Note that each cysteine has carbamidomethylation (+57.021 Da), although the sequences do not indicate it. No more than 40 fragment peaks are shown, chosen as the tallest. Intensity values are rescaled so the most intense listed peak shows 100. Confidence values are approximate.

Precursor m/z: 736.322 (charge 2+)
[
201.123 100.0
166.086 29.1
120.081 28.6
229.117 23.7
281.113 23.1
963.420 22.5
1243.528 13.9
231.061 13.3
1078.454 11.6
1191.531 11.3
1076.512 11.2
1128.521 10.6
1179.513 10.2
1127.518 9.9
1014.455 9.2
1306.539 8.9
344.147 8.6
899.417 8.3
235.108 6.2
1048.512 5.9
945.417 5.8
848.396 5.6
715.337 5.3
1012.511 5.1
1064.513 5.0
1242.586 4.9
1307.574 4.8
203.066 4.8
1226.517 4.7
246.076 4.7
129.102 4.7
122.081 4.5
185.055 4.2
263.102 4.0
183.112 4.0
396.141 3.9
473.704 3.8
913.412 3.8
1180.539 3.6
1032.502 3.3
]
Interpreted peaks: {"a2": 201.123, "y1": 166.086, "F immonium": 120.081, "b2": 229.117, "y2": 281.113, "b8": 963.420, "y10": 1243.528, "internal DD": 231.061, "b10": 1191.531, "b9": 1076.512, "y8": 1014.455, "b11": 1306.539, "b3": 344.147, "b8-CH4SO": 899.417, "a9": 1048.512, "b8-H2O": 945.417, "b6": 715.337, "b9-CH4SO": 1012.511, "internal DD-CO": 203.066, "y10-NH3": 1226.517, "y2-H2O": 263.102, "y3": 396.141, "b8-NH3^2+": 473.704, "y7": 913.412}
Possible identities:
  DIDNTRM[Oxidation]TLDDF (confident, 99%)
Mods: oxidation on M7; Chemical formula: C60H94N16O25S; Share of listed intensity explained: 79%; Order not shown by the fragments: D1-I2, M7-T8

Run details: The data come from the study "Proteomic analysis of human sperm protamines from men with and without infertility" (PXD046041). Taxonomy: Homo sapiens. Sample details: material: sperm; extract: acid-extracted protamines, gel bands of protamine 1 and 2. Proteolysis: chymotrypsin. Instrument | Orbitrap Fusion Lumos.